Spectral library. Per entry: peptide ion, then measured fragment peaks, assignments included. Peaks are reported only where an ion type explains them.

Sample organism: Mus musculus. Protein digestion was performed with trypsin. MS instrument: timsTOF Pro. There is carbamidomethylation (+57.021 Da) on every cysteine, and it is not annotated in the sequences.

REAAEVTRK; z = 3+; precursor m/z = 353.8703
303.217 9 y2
357.193 38 b3
400.232 55 a4
404.261 100 y3
411.198 11 b4-NH3
428.225 94 b4
503.332 100 y4
529.270 55 a5
557.269 85 b5
614.359 31 y5-H2O
632.373 29 y5
656.338 9 b6
703.411 7 y6
Probability: 99%

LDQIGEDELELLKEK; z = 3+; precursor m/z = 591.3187
276.158 13 y2
436.773 12 y7^2
630.411 13 y5
740.394 13 b13-NH3^2
742.426 20 y6-NH3
753.338 12 b7-H2O
759.452 63 y6
763.902 17 y13-NH3^2
872.559 23 y7
1001.595 14 y8
1116.617 62 y9
1415.768 100 y12
1640.826 20 y14-H2O
1658.849 73 y14
Probability: 99%